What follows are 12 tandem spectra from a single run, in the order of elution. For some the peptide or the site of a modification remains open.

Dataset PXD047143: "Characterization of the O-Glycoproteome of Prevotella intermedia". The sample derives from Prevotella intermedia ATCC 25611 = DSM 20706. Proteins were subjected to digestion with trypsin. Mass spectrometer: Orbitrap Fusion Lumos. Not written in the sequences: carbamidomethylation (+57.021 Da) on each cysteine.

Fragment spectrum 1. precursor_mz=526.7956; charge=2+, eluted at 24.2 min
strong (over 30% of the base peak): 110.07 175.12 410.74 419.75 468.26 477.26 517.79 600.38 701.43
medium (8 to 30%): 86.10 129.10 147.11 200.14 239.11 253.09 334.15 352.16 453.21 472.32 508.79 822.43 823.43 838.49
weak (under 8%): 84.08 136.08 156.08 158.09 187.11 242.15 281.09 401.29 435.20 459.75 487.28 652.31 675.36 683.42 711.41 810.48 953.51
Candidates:
1. VDHTQALLR [very strong, 99%]
Molecular formula: C45H77N15O14 | Bonds covered: 7 of 8
Marked peaks: 175.12 [y1]; 401.29 [y3]; 472.32 [y4]; 600.38 [y5]; 701.43 [y6]; 838.49 [y7]; 419.75 [y7^2+]; 953.51 [y8]; 477.26 [y8^2+]; 352.16 [b3]; 453.21 [b4]; 652.31 [b6]; 158.09 [y1-NH3]; 683.42 [y6-H2O]; 410.74 [y7-H2O^2+]; 468.26 [y8-H2O^2+]; 334.15 [b3-H2O]; 435.20 [b4-H2O]; 187.11 [a2]; 517.79 [precursor-H2O^2+]; 239.11 [int. HT]; 253.09 [int. DH]; 86.10 [immonium L/I]; 110.07 [immonium H]

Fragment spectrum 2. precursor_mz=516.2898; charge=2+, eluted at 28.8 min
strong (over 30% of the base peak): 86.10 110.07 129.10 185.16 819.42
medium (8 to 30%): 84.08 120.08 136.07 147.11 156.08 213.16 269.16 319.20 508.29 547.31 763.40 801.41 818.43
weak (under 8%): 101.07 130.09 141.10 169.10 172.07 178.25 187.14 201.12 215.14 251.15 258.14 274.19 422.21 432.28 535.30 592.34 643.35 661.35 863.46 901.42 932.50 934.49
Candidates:
1. VIGTNN[Deamidated]LTAK [strong, 95%]
2. VIGTN[Deamidated]NLTAK [very weak, 5%]
Same sequence; the site is what is uncertain.
Molecular formula: C44H78N12O16 | Bonds covered: 7 of 9
Marked peaks, taking the likeliest candidate: 147.11 [y1]; 319.20 [y3]; 432.28 [y4]; 547.31 [y5]; 661.35 [y6]; 819.42 [y8]; 932.50 [y9]; 213.16 [b2]; 129.10 [y1-H2O]; 130.09 [y1-NH3]; 201.12 [y2-NH3]; 801.41 [y8-H2O]; 185.16 [a2]; 187.14 [int. LT-CO]; 215.14 [int. LT]; 84.08 [immonium K-NH3]; 86.10 [immonium L/I]

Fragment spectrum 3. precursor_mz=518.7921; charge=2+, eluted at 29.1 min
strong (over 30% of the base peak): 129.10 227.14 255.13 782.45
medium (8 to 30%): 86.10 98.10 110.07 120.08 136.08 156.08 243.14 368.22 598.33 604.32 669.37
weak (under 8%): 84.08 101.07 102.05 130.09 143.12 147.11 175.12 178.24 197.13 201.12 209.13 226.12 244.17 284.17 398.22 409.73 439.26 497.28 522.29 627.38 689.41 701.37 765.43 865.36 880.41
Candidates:
1. [Delta:H(2)C(2)]-EVLATVNKH [strong, 90%]
Bonds covered: 7 of 8
Marked peaks: 156.08 [y1]; 284.17 [y2]; 398.22 [y3]; 497.28 [y4]; 598.33 [y5]; 669.37 [y6]; 782.45 [y7]; 255.13 [b2]; 368.22 [b3]; 439.26 [b4]; 765.43 [y7-NH3]; 522.29 [b5-H2O]; 227.14 [a2]; 201.12 [int. TV]; 243.14 [int. NK]; 84.08 [immonium K-NH3]; 86.10 [immonium L/I]; 102.05 [immonium E]; 110.07 [immonium H]

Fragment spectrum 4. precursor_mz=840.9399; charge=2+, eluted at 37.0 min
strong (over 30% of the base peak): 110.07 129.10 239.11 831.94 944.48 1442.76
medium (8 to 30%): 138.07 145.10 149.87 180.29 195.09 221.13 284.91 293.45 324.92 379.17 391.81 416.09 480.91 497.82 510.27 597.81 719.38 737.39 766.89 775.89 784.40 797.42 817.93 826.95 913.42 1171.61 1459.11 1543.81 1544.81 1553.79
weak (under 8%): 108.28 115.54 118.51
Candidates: no reliable match

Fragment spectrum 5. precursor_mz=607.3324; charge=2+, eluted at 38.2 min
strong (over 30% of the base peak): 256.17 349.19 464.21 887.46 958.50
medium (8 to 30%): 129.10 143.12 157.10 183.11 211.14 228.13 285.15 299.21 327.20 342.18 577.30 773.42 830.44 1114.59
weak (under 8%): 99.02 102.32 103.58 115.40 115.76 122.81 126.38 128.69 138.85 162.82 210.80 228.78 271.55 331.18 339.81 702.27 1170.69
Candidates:
1. VGVAGGPVIDW[Oxidation]K [moderate, 75%]
Marked peaks: 349.19 [y2]; 464.21 [y3]; 577.30 [y4]; 773.42 [y6]; 830.44 [y7]; 887.46 [y8]; 958.50 [y9]; 1114.59 [y11]; 157.10 [b2]; 256.17 [b3]; 327.20 [b4]; 331.18 [y2-H2O]; 129.10 [a2]; 299.21 [a4]; 228.13 [int. GVA]; 285.15 [int. GVAG]

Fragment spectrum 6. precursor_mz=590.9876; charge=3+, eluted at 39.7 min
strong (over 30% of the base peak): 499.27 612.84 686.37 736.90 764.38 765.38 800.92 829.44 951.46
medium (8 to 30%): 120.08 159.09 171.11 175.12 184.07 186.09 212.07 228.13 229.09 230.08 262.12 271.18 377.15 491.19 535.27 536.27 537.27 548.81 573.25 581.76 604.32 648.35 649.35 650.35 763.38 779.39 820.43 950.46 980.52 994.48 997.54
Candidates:
1. IGGATFQVPTE[Methyl]IRPDR [moderate, 65%]
2. IGGATFQVPTEIRPD[Methyl]R [very weak, 15%]
Same sequence; the site is what is uncertain.
Marked peaks, taking the likeliest candidate: 175.12 [y1]; 997.54 [y8]; 499.27 [y8^2+]; 548.81 [y9^2+]; 612.84 [y10^2+]; 686.37 [y11^2+]; 736.90 [y12^2+]; 800.92 [y14^2+]; 829.44 [y15^2+]; 171.11 [b2]; 228.13 [b3]; 980.52 [y8-NH3]; 604.32 [y10-NH3^2+]; 820.43 [y15-H2O^2+]; 186.09 [int. GGA]; 120.08 [immonium F]

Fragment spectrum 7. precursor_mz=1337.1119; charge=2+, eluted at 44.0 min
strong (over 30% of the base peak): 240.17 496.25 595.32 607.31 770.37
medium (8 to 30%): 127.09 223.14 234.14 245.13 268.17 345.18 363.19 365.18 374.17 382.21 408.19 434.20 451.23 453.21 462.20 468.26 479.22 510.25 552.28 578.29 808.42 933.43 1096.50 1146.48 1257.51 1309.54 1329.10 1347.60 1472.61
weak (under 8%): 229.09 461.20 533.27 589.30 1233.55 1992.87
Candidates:
1. [Delta:H(2)C(2)]-QLNNVSGASSLNDNHYYYPFESK [strong, 90%]
Bonds covered: 13 of 22
Marked peaks: 234.14 [y2]; 363.19 [y3]; 510.25 [y4]; 607.31 [y5]; 770.37 [y6]; 933.43 [y7]; 1096.50 [y8]; 1233.55 [y9]; 1347.60 [y10]; 268.17 [b2]; 382.21 [b3]; 496.25 [b4]; 595.32 [b5]; 345.18 [y3-H2O]; 589.30 [y5-H2O]; 365.18 [b3-NH3]; 479.22 [b4-NH3]; 578.29 [b5-NH3]; 127.09 [a1]; 240.17 [a2]; 468.26 [a4]; 229.09 [int. NN]; 245.13 [int. PF]; 374.17 [int. PFE]; 408.19 [int. YPF]; 461.20 [int. PFES]

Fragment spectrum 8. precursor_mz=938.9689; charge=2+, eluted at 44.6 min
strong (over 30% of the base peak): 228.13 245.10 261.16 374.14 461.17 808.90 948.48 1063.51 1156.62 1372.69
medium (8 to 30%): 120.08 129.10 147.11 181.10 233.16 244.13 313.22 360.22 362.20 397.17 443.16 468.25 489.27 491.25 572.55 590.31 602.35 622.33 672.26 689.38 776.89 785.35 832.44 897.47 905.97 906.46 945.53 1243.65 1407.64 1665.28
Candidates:
1. IFPM[Oxidation]ESPNIE[Methyl]SIEVNK [strong, 85%]
Molecular formula: C83H133N19O28S | Bonds covered: 11 of 15 | Protein match: Large ribosomal subunit protein bL19 (rplS, A0A0S3UJ76)
Marked peaks: 147.11 [y1]; 360.22 [y3]; 489.27 [y4]; 602.35 [y5]; 689.38 [y6]; 832.44 [y7]; 945.53 [y8]; 1156.62 [y10]; 1243.65 [y11]; 622.33 [y11^2+]; 1372.69 [y12]; 808.90 [y14^2+]; 261.16 [b2]; 129.10 [y1-H2O]; 244.13 [y2-NH3]; 776.89 [y14-CH4SO^2+]; 233.16 [a2]; 228.13 [int. NI]; 245.10 [int. PM[Oxidation]]; 374.14 [int. PM[Oxidation]E]; 461.17 [int. PM[Oxidation]ES]; 468.25 [int. PNIE[Methyl]]; 672.26 [int. PM[Oxidation]ESPN]; 120.08 [immonium F]

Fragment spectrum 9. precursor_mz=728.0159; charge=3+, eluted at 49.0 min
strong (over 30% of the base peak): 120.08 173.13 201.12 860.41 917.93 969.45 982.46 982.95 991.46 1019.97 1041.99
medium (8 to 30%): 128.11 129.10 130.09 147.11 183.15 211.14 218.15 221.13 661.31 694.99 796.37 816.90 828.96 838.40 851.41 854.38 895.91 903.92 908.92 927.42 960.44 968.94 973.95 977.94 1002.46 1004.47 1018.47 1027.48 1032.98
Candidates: no confident match

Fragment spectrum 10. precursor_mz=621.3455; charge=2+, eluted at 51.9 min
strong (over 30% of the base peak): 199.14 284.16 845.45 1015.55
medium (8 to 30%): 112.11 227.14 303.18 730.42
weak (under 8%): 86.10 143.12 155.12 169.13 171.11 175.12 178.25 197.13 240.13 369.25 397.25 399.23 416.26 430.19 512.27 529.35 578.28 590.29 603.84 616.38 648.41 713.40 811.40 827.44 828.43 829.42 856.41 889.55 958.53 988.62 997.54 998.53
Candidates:
1. [Delta:H(2)C(2)]-SLGIDNSLLGAR [moderate, 65%]
Marked peaks: 175.12 [y1]; 303.18 [y3]; 416.26 [y4]; 529.35 [y5]; 616.38 [y6]; 730.42 [y7]; 845.45 [y8]; 958.53 [y9]; 1015.55 [y10]; 227.14 [b2]; 284.16 [b3]; 397.25 [b4]; 512.27 [b5]; 399.23 [y4-NH3]; 713.40 [y7-NH3]; 827.44 [y8-H2O]; 828.43 [y8-NH3]; 997.54 [y10-H2O]; 998.53 [y10-NH3]; 199.14 [a2]; 369.25 [a4]; 143.12 [int. LG-CO]; 171.11 [int. LG]; 430.19 [int. IDNS]; 86.10 [immonium L/I]

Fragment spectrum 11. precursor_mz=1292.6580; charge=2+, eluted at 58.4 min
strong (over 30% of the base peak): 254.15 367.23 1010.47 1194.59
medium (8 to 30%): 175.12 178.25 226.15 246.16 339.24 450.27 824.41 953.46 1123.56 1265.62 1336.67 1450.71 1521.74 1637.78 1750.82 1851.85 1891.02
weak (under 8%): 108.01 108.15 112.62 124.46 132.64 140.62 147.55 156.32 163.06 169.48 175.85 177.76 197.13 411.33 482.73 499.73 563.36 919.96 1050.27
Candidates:
1. [Delta:H(2)C(2)]-LNIPVGLTNDANAAAIGEMQYGVAR [strong, 85%]
Bonds covered: 15 of 24 | Protein match: Glucokinase (CTM62_00210, A0A2D3L8G6)
Marked peaks: 175.12 [y1]; 246.16 [y2]; 824.41 [y7]; 1010.47 [y9]; 1123.56 [y10]; 1194.59 [y11]; 1265.62 [y12]; 1336.67 [y13]; 1450.71 [y14]; 1521.74 [y15]; 1750.82 [y17]; 1851.85 [y18]; 254.15 [b2]; 367.23 [b3]; 563.36 [b5]; 226.15 [a2]; 339.24 [a3]; 197.13 [int. PV]

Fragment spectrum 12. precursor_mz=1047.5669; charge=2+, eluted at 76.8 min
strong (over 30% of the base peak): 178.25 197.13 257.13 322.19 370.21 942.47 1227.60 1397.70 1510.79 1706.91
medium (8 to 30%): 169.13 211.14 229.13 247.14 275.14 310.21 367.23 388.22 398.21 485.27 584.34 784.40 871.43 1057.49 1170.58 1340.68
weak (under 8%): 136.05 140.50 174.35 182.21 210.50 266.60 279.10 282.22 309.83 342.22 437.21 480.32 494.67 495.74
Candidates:
1. [Delta:H(2)C(2)]-FTLPVIGLGIDASALYDFR [strong, 85%]
Bonds covered: 14 of 18
Marked peaks: 322.19 [y2]; 437.21 [y3]; 784.40 [y6]; 871.43 [y7]; 942.47 [y8]; 1057.49 [y9]; 1170.58 [y10]; 1227.60 [y11]; 1340.68 [y12]; 1397.70 [y13]; 1510.79 [y14]; 1706.91 [y16]; 275.14 [b2]; 388.22 [b3]; 485.27 [b4]; 584.34 [b5]; 257.13 [b2-H2O]; 370.21 [b3-H2O]; 247.14 [a2]; 169.13 [int. PV-CO]; 197.13 [int. PV]; 211.14 [int. LP]; 279.10 [int. YD]; 310.21 [int. LPV]; 367.23 [int. PVIG]; 480.32 [int. PVIGL]